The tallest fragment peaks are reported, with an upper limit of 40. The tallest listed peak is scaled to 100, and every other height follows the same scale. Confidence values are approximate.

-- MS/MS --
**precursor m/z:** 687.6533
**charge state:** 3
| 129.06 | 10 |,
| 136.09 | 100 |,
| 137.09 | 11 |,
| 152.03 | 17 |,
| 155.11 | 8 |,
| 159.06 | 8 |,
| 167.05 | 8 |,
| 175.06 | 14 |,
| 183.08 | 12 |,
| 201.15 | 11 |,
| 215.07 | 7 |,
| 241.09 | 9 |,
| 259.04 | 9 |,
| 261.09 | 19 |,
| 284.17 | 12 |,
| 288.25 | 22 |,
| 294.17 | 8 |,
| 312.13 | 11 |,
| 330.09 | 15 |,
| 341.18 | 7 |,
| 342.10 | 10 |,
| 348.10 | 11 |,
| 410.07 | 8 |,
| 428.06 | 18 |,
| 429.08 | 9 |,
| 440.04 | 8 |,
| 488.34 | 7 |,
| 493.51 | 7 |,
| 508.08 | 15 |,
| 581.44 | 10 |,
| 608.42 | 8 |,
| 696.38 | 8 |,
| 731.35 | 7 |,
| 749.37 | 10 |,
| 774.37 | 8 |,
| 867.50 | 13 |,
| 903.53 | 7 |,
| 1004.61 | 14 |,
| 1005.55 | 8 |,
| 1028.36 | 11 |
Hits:
* DLS(+79.97)PEGPAPLTEEELDLR	strong, 90%
* DLSPEGPAPLT(+79.97)EEELDLR	very weak, 5%
Modified residues: phosphorylation on S3
Theoretical neutral mass: 2059.9351 Da
Mass error: +1.4 ppm
Source protein: GEM-interacting protein (Gmip, Q6PGG2)
Residues: 73-90
Protein's organism: Mus musculus
Precursor neutral mass: 2059.938 Da
Matched peaks (top candidate): 175.06 [y1]; 201.15 [a2]; 288.25 [y2]; 581.44 [b6-H3PO4]; 749.37 [b8-H3PO4]; 774.37 [y6]; 903.53 [y7]; 1004.61 [y8]; 1005.55 [y8 M+1]

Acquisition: Material from Mus musculus was analysed. The peptides were measured on Orbitrap Fusion Lumos. Fragments were measured at unit resolution, so match them within 0.5 m/z.